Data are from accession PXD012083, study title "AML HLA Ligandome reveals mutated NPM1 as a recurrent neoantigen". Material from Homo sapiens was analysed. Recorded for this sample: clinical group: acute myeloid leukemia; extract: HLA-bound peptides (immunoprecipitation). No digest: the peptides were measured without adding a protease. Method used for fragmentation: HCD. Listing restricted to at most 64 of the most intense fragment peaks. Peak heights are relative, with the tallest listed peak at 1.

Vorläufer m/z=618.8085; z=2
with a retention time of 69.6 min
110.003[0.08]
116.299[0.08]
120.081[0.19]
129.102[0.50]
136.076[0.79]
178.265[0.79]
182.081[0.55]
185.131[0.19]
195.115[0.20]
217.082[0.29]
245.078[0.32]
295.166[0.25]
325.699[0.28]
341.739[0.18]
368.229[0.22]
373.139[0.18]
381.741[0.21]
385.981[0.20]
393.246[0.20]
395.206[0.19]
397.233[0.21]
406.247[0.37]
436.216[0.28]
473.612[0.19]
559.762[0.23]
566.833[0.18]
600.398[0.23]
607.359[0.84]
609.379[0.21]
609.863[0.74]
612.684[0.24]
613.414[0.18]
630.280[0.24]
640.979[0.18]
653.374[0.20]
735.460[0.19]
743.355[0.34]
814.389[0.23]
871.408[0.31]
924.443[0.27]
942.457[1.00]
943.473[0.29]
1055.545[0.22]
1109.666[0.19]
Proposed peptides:
1. DEQKELQALY [near certain, 99%]
Mods: none; Chemical formula: C54H85N13O20; Calculated monoisotopic mass: 1235.6034 Da; Precursor error: -0.8 ppm; Bonds covered: 7 of 9; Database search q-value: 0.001; Taxon: Homo sapiens; Observed mass: 1235.602 Da; Residues the ladder does not order: D1-E2, K4-E5
Assignments: b8 942.46 | imm(Y) 136.08 | y1 182.08 | b6 743.36 | b2 245.08 | b7 871.41 | a2 217.08 | b7++ 436.22 | b8-H2O 924.44 | y2 295.17 | b5 630.28 | b9 1055.55 | b3 373.14